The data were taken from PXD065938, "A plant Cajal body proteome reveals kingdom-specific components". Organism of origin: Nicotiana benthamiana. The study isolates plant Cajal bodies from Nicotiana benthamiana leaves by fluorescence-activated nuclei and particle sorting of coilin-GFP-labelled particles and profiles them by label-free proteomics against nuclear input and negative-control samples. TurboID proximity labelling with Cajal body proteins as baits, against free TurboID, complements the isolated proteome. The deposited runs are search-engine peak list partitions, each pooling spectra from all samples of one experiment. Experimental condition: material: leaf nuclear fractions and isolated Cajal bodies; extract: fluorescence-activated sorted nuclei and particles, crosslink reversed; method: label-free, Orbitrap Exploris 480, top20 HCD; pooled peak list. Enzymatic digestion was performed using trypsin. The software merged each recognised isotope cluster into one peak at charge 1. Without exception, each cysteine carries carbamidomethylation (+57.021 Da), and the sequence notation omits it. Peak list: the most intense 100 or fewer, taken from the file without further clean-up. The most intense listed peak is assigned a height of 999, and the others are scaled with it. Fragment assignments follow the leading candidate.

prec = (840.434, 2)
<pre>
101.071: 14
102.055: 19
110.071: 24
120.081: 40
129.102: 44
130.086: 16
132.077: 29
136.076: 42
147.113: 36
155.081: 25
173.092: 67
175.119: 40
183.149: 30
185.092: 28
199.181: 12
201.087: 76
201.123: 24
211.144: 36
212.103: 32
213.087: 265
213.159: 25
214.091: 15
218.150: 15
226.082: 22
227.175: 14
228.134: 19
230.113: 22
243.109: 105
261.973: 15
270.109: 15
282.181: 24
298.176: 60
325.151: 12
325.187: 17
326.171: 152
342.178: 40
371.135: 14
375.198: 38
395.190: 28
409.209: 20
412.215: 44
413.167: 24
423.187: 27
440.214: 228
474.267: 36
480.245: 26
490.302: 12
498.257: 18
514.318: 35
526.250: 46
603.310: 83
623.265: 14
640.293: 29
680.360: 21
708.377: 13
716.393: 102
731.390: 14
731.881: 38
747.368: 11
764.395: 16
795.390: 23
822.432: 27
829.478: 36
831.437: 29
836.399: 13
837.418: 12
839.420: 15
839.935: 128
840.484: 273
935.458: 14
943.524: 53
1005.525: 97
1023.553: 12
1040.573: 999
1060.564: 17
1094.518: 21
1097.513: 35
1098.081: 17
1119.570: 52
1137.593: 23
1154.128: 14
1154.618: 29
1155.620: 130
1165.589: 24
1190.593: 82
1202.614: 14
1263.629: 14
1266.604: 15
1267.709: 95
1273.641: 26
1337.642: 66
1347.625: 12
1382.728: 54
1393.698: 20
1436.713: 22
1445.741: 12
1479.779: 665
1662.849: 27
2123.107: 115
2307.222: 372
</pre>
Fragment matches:
mz,ion
102.055,immonium E
173.092,a2
175.119,y1
185.092,internal PD-28
199.181,internal LI-28
201.087,b2
212.103,internal NP
213.087,internal PD
214.091,internal PD M+1
227.175,internal LI
228.134,internal IN
325.187,internal INP
326.171,internal PDI
375.198,y3
413.167,b4
440.214,internal PDIN
474.267,y4
498.257,a5
526.250,b5
603.310,y5
623.265,b6-17
640.293,b6
716.393,y6
731.390,y13-18^2
731.881,y13-17^2
829.478,y7
943.524,y8
1023.553,y9-17
1040.573,y9
1137.593,y10-17
1154.618,y10
1267.709,y11
1382.728,y12
1479.779,y13
Match: AEPDINPNLIEVAER
How sure: firm, 99%
Other contenders: nothing close
Mods: none
Calculated monoisotopic mass: 1678.8526 Da
Source protein: Protein RDM16-like (LOC107811721, A0A1S4BTJ1)
Position in protein: 529-543
Observed mass: 1678.853 Da
Stretches of unproven order: A1-E2, A13-E14